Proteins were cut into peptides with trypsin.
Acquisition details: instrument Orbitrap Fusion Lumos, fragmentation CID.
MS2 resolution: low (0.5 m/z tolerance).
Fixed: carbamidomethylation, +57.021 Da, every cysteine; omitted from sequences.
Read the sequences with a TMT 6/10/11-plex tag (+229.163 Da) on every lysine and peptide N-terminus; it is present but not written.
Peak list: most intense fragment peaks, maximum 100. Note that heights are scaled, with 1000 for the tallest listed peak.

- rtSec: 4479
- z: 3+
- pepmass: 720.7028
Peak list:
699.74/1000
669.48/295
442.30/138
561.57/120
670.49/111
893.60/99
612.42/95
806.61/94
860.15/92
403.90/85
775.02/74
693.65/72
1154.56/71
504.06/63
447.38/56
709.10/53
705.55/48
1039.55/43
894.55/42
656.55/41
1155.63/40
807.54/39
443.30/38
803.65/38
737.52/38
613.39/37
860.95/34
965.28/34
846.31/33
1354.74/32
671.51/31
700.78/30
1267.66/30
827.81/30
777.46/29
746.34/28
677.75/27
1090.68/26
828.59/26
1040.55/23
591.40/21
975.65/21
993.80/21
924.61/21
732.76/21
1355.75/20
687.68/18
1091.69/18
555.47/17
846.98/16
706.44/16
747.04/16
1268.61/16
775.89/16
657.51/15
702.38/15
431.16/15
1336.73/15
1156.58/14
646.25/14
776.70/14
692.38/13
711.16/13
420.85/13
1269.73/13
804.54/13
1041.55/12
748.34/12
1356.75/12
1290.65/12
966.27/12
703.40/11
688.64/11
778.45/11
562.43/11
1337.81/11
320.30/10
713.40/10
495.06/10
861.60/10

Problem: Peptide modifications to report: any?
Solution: Modified: yes (oxidation on M2).

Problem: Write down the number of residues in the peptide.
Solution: Residues: 18.

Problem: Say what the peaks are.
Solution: 442.30 [y4], 612.42 [y6 +GL], 669.48 [y7 +G], 806.61 [y8 +H], 403.90 [y8++], 893.60 [y9 +S], 447.38 [y9++], 504.06 [y10++ +I], 561.57 [y11++ +D], 591.40 [b3 +TM[Oxidation]I], 777.46 [b5 +EG], 924.61 [b6 +F], 1039.55 [b7 +D], 1154.56 [b8 +D], 1267.66 [b9 +I], 1354.74 [b10 +S], 746.34 [b11++ +H], 775.02 [b12++ +G], 803.65 [b13++ +G], 860.15 [b14++ +L], 965.28 [b16++ +PI], 737.52 [b11-H2O++], 443.30 [y4 isotope], 613.39 [y6 isotope], 670.49 [y7 isotope], 778.45 [b5 isotope], 807.54 [y8 isotope], 894.55 [y9 isotope], 1040.55 [b7 isotope], 1155.63 [b8 isotope], 1268.61 [b9 isotope], 1355.75 [b10 isotope]

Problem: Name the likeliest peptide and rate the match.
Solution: TM[Oxidation]IEGFDDISHGGLPIGR
Reliability: very strong

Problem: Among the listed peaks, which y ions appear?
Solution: y4, y6, y7, y8, y9, y10 and y11.